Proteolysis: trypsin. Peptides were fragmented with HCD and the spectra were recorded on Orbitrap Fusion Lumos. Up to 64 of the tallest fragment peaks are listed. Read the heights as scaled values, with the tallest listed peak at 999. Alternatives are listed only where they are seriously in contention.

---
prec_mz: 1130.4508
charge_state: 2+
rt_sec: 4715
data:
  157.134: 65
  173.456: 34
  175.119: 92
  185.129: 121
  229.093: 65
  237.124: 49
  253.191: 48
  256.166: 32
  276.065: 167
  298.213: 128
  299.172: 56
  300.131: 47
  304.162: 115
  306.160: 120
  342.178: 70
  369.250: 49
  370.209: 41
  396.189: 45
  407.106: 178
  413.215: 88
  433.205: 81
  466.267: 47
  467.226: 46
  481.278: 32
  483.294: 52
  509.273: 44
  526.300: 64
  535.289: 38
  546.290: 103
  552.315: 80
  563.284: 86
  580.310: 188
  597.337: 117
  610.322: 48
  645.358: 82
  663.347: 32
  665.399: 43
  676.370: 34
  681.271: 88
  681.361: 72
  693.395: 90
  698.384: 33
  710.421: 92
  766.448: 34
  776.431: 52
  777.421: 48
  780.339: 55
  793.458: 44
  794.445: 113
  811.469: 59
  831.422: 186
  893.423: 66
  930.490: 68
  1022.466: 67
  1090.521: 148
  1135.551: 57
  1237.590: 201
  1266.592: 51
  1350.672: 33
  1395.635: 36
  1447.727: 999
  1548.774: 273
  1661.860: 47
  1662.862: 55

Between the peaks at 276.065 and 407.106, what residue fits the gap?
The gap amounts to 131.041; the matching residue is methionine (M) at residue mass 131.040.

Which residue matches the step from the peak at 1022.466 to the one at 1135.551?
Observed difference: 113.085. Matching residue: leucine or isoleucine (L/I). Residue mass: 113.084.

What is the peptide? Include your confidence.
C(cam)DMVDDEEMLELVEMDMR
Conf.: 0.99

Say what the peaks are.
[(407.11, "b3"), (276.07, "b2"), (306.16, "y2"), (175.12, "y1"), (681.27, "y5"), (1022.47, "y8"), (893.42, "y7"), (1135.55, "y9"), (780.34, "y6"), (1266.59, "y10"), (1395.64, "y11")]
Probable second peptide in the scan: LALANNLTPIFC(cam)VGEVLEER, 2+, precursor 1129.60. Ions: b2 185.13, b3 298.21, y2 304.16, b4 369.25, y3 433.21, b5 483.29, y4 546.29, b6 597.34, y5 645.36, b7 710.42, b8 811.47, y7 831.42, y8 930.49, y9 1090.52, y10 1237.59, y11 1350.67, y12 1447.73, y13 1548.77, y14 1661.86